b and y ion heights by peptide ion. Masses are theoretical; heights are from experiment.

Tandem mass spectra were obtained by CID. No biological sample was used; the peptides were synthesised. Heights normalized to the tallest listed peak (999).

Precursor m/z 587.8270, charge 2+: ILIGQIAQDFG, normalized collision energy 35
537.230 → 999 <y5>
952.546 → 642 <b9>
638.424 → 517 <b6>
525.340 → 464 <b5>
650.314 → 375 <y6>
837.519 → 321 <b8>
466.193 → 250 <y4>
709.461 → 250 <b7>
835.394 → 178 <y8>
338.135 → 107 <y3>
340.259 → 107 <b3>
223.108 → 89 <y2>
227.175 → 54 <b2>
778.373 → 54 <y7>
397.281 → 36 <b4>
1061.563 → 36 <y10>
948.479 → 18 <y9>

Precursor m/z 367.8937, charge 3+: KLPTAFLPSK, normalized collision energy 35
331.198 → 999 <y3>
386.242 → 719 <b7++>
296.179 → 559 <y5++>
511.324 → 410 <b5>
658.392 → 340 <b6>
444.282 → 290 <y4>
591.350 → 250 <y5>
329.700 → 210 <b6++>
222.644 → 90 <y4++>
166.102 → 80 <y3++>
382.221 → 70 <y7++>
440.287 → 70 <b4>
256.166 → 30 <b5++>
771.476 → 30 <b7>
220.647 → 20 <b4++>
234.145 → 20 <y2>
242.186 → 20 <b2>
339.239 → 20 <b3>
430.747 → 20 <y8++>
478.284 → 20 <b9++>
662.387 → 20 <y6>
487.289 → 10 <y9++>
763.435 → 10 <y7>

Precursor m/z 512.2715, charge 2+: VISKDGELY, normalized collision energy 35
811.383 → 999 <y7>
842.462 → 250 <b8>
213.160 → 220 <b2>
182.081 → 110 <y1>
729.378 → 60 <b7>
295.165 → 40 <y2>
421.735 → 40 <b8++>
300.192 → 20 <b3>
462.737 → 20 <y8++>
724.351 → 20 <y6>
924.467 → 20 <y8>

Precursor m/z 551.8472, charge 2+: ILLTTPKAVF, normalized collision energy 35
542.355 → 999 <b5>
495.305 → 669 <y9++>
937.608 → 509 <b9>
876.519 → 460 <y8>
763.435 → 200 <y7>
561.340 → 170 <y5>
227.175 → 150 <b2>
469.308 → 120 <b9++>
662.387 → 120 <y6>
340.259 → 90 <b3>
166.086 → 80 <y1>
438.763 → 80 <y8++>
441.307 → 70 <b4>
838.540 → 60 <b8>
331.697 → 30 <y6++>
464.287 → 30 <y4>
989.603 → 30 <y9>
265.155 → 10 <y2>

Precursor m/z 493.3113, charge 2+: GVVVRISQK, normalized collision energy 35
415.266 → 999 <y7++>
839.510 → 559 <b8>
475.287 → 470 <y4>
730.457 → 440 <y6>
829.525 → 400 <y7>
624.419 → 280 <b6>
711.451 → 280 <b7>
631.389 → 270 <y5>
511.335 → 190 <b5>
256.166 → 140 <b3>
365.732 → 140 <y6++>
362.203 → 130 <y3>
464.801 → 120 <y8++>
420.259 → 110 <b8++>
147.113 → 70 <y1>
157.097 → 60 <b2>
355.234 → 60 <b4>
356.229 → 60 <b7++>
275.171 → 40 <y2>
312.713 → 20 <b6++>
316.198 → 10 <y5++>

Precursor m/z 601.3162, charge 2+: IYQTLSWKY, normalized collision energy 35
583.287 → 999 <y4>
925.478 → 959 <y7>
797.419 → 669 <y6>
1020.551 → 470 <b8>
619.345 → 450 <b5>
277.155 → 340 <b2>
310.176 → 330 <y2>
405.213 → 270 <b3>
496.255 → 270 <y3>
892.456 → 270 <b7>
510.779 → 230 <b8++>
696.372 → 200 <y5>
506.261 → 170 <b4>
182.081 → 160 <y1>
706.377 → 150 <b6>
463.243 → 120 <y7++>
1088.541 → 120 <y8>
292.147 → 80 <y4++>
544.774 → 70 <y8++>

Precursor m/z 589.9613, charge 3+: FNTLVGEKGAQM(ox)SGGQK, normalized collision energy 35
646.817 → 999 <y13++>
753.883 → 689 <y15++>
703.359 → 470 <y14++>
597.283 → 280 <y12++>
262.119 → 130 <b2>
575.319 → 100 <b5>
476.250 → 80 <b4>
810.904 → 70 <y16++>
363.166 → 60 <b3>
504.251 → 60 <y10++>
568.772 → 60 <y11++>
879.399 → 40 <y9>
440.203 → 30 <y9++>
751.340 → 30 <y7>
573.301 → 20 <b11++>
623.282 → 20 <y6>
376.174 → 10 <y7++>
389.214 → 10 <y4>